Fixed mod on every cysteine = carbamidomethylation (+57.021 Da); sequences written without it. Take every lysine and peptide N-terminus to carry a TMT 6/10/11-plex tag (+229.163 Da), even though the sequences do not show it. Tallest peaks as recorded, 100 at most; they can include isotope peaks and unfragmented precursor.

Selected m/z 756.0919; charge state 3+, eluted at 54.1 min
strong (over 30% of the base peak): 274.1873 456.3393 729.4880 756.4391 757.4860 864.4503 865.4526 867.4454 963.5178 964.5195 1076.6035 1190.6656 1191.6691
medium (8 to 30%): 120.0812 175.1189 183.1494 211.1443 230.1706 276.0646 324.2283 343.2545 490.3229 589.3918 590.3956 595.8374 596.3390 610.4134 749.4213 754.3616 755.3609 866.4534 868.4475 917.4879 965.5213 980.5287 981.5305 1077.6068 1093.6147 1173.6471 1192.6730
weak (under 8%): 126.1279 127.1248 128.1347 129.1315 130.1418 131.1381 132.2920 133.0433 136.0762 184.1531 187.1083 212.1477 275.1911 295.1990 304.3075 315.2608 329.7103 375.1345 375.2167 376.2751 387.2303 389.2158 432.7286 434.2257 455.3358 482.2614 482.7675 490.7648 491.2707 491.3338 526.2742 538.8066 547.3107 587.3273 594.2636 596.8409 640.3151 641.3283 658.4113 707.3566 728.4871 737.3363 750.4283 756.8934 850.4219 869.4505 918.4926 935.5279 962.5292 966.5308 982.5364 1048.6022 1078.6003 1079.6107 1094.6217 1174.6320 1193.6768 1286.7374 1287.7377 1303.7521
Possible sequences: {"LFVCDVLPLIINNHDVR": "99%"}
PTMs: only the fixed ones
Elemental formula: C100[13C]4H169N26[15N]O27S
Monoisotopic mass: 2265.2506 Da
Explained intensity: 71%
Bonds covered: 16 of 16
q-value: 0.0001
From protein: Integrator complex subunit 10 (Ints10, A0ABK0M081)
Protein positions: 226-242
Protein's organism: Rattus norvegicus
Observed mass: 2265.254 Da
Residues the ladder does not order: none
Peaks accounted for: 175.12: y1 | 274.19: y2 | 389.22: y3 | 526.27: y4 | 640.32: y5 | 754.36: y6 | 867.45: y7 | 434.23: y7^2+ | 980.53: y8 | 490.76: y8^2+ | 1093.61: y9 | 547.31: y9^2+ | 1190.67: y10 | 595.84: y10^2+ | 1303.75: y11 | 343.25: b1 | 490.32: b2 | 589.39: b3 | 749.42: b4 | 864.45: b5 | 963.52: b6 | 1076.60: b7 | 1173.65: b8 | 1286.74: b9 | 737.34: y6-NH3 | 850.42: y7-NH3 | 587.33: y10-NH3^2+ | 315.26: a1 | 935.53: a6 | 1048.60: a7 | 183.15: int(LP-CO) | 211.14: int(LP) | 276.06: int(CD) | 324.23: int(LPL) | 375.13: int(VCD) | 120.08: immonium F | 133.04: immonium C(cam) | 230.17: cleaved tag | 126.13: reporter | 127.12: reporter | 128.13: reporter | 129.13: reporter | 130.14: reporter | 131.14: reporter | 184.15: int(LP-CO) isotope | 212.15: int(LP) isotope | 275.19: y2 isotope | 491.27: y8^2+ isotope | 590.40: b3 isotope | 596.34: y10^2+ isotope | 596.84: y10^2+ 2nd isotope | 750.43: b4 isotope | 755.36: y6 isotope | 865.45: b5 isotope | 866.45: b5 2nd isotope | 868.45: y7 isotope | 869.45: y7 2nd isotope | 964.52: b6 isotope | 965.52: b6 2nd isotope | 966.53: b6 3rd isotope | 981.53: y8 isotope | 982.54: y8 2nd isotope | 1077.61: b7 isotope | 1094.62: y9 isotope | 1191.67: y10 isotope | 1192.67: y10 2nd isotope | 1193.68: y10 3rd isotope | 1287.74: b9 isotope

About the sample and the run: Sample from Rattus norvegicus. Conditions of this sample: material: adenohypophysis; multiplexed conditions: negative control and GnRH (gonadorelin) treated. The sample was digested using trypsin. Instrument: Q Exactive HF, HCD.